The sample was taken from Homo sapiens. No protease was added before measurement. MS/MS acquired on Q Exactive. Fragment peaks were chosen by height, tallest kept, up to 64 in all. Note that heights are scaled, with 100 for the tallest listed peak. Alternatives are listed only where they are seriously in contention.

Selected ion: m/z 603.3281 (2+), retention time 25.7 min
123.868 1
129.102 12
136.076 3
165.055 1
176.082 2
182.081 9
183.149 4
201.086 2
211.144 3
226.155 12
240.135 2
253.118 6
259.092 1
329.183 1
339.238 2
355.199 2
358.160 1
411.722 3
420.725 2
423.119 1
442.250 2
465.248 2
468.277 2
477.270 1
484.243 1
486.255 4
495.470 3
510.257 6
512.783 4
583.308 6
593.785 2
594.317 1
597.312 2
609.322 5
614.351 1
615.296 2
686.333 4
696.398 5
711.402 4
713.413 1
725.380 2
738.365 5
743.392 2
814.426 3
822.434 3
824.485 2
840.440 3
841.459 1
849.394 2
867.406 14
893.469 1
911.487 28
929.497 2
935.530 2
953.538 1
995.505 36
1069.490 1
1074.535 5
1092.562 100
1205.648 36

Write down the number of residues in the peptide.
A total of 10 residues.

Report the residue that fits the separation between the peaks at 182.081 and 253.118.
Peak-to-peak difference 71.037; matches alanine (A), residue mass 71.037.

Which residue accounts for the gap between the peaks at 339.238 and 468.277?
The separation is 129.039, consistent with glutamate (E) at residue mass 129.043.

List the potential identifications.
IPKEEVKEAY
Assignment confidence: 99%

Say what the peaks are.
136.076 = imm(Y); 182.081 = y1; 183.149 = a2; 201.086 = internal EA; 211.144 = b2; 226.155 = internal PK; 253.118 = y2; 259.092 = internal EE; 329.183 = internal KEA; 339.238 = b3; 355.199 = internal PKE; 358.160 = internal EEV; 468.277 = b4; 477.270 = b8++; 486.255 = internal KEEV; 510.257 = y4; 512.783 = b9++; 583.308 = internal PKEEV; 594.317 = p-H2O++; 597.312 = b5; 609.322 = y5; 696.398 = b6; 711.402 = internal PKEEVK; 738.365 = y6; 824.485 = b7; 849.394 = y7-H2O; 867.406 = y7; 935.530 = b8-H2O; 953.538 = b8; 995.505 = y8; 1074.535 = y9-H2O; 1092.562 = y9

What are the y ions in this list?
y1, y2, y4, y5, y6, y7, y8 and y9.

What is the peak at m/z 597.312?
m/z 597.312 corresponds to b5, i.e. the first 5 residues (IPKEE), charge 1+.

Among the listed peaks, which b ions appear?
b2, b3, b4, b5, b6, b7, b8 and b9.

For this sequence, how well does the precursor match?
The calculated m/z equals 603.3243; accordingly, the error equals +6.4 ppm.